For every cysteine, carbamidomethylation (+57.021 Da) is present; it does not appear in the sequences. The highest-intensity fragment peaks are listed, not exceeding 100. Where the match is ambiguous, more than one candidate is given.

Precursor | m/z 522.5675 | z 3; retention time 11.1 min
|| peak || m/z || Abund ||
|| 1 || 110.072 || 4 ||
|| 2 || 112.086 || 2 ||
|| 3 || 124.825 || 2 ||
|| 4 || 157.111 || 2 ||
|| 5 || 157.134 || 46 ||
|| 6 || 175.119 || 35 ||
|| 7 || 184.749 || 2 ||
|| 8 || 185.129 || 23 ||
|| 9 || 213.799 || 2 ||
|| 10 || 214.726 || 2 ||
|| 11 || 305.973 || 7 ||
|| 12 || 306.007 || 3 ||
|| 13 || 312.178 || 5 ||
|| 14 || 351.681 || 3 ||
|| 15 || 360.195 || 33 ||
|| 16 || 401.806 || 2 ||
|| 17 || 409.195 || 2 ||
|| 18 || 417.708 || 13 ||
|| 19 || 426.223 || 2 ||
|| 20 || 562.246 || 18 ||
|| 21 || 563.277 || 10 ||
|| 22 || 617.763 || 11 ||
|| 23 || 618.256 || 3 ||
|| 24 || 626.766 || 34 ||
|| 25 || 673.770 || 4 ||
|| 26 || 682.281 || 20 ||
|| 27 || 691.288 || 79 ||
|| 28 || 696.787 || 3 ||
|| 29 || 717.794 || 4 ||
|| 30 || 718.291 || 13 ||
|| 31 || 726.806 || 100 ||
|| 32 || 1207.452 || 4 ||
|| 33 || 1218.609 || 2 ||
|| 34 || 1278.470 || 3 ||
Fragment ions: 175.119 [y(1) +R] | 312.178 [y(2) +H] | 426.223 [y(3) +N] | 563.277 [y(4) +H] | 360.195 [y(5)^2 +R] | 417.708 [y(6)^2 +D] | 562.246 [y(8)^2 +CE] | 626.766 [y(9)^2 +E] | 691.288 [y(10)^2 +E] | 726.806 [y(11)^2 +A] | 185.129 [b(2) +LA] | 157.111 [y(1)-H2O] | 409.195 [y(3)-NH3] | 351.681 [y(5)-NH3^2] | 617.763 [y(9)-H2O^2] | 618.256 [y(9)-NH3^2] | 682.281 [y(10)-H2O^2] | 718.291 [y(11)-NH3^2] | 157.134 [a(2)] | 110.072 [H immonium] | 112.086 [R-NH3 immonium]
Best candidate: LAEECEDRHNHR (firm)
Mods: only the fixed ones
Formula: C61H96N24O23S
Monoisotopic mass: 1564.6801 Da
Precursor mass error: +0.4 ppm
Intensity explained: 92%
Cleavages seen: 10 of 11
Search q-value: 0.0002
From protein: YmaF family (CD630_36200, Q181M3)
Position in protein: 32-43
Organism: Clostridioides difficile
Residues the ladder does not order: C5-E6

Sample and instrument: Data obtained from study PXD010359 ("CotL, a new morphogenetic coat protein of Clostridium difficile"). Sample: Clostridioides difficile 630. Experimental condition: strain: 630; material: spores; extract: total spore proteins, urea 8 M. Digested with trypsin. The spectra come from Q Exactive HF, and fragmentation was by HCD.